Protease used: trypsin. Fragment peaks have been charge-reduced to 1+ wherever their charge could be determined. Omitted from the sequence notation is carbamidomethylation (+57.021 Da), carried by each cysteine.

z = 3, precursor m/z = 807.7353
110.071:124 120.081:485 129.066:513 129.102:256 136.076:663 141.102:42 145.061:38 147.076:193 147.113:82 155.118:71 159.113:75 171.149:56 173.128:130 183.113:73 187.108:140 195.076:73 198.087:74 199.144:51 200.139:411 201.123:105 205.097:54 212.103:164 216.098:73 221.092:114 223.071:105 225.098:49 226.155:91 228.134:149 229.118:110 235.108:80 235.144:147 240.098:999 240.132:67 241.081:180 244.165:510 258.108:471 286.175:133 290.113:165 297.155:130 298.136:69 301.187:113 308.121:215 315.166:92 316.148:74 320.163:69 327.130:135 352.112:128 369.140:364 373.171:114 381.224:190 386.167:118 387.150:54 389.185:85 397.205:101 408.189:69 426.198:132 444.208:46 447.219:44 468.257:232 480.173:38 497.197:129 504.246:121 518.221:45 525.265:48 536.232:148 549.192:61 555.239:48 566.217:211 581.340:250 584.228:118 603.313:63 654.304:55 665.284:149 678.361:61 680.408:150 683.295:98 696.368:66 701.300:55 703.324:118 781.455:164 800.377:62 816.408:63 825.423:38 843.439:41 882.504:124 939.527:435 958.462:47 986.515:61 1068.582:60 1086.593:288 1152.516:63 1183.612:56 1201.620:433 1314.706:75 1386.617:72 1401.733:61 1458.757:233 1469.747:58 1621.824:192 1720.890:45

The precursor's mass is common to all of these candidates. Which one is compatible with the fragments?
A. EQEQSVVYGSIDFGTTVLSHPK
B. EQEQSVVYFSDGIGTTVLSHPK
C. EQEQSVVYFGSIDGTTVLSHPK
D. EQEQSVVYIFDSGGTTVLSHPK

Which one? A, EQEQSVVYGSIDFGTTVLSHPK.

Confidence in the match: 0.99
Matched peaks: 147.113 = y(1); 244.165 = y(2); 381.224 = y(3); 468.257 = y(4); 581.340 = y(5); 680.408 = y(6); 781.455 = y(7); 882.504 = y(8); 939.527 = y(9); 1086.593 = y(10); 1201.620 = y(11); 1314.706 = y(12); 1401.733 = y(13); 1458.757 = y(14); 1621.824 = y(15); 1720.890 = y(16); 258.108 = b(2); 387.150 = b(3); 800.377 = b(7); 129.102 = y(1)-H2O; 226.155 = y(2)-H2O; 1068.582 = y(10)-H2O; 1183.612 = y(11)-H2O; 240.098 = b(2)-H2O; 241.081 = b(2)-NH3; 369.140 = b(3)-H2O; 497.197 = b(4)-H2O; 584.228 = b(5)-H2O; 683.295 = b(6)-H2O; 145.061 = GS internal; 159.113 = SV-CO internal; 171.149 = VV-CO internal; 173.128 = SI-CO internal; 183.113 = SI-H2O internal; 187.108 = SV internal; 198.087 = QS-H2O internal; 199.144 = VV internal; 201.123 = SI internal; 205.097 = FG internal; 216.098 = QS internal; 221.092 = YG internal; 225.098 = SH internal; 229.118 = ID internal; 286.175 = SVV internal; 290.113 = YGS-H2O internal; 297.155 = QSV-H2O internal; 308.121 = YGS internal; 315.166 = QSV internal; 316.148 = SID internal; 320.163 = VYG internal; 373.171 = GSID internal; 386.167 = QEQ internal; 444.208 = EQSV internal; 110.071 = Imm-H; 120.081 = Imm-F; 136.076 = Imm-Y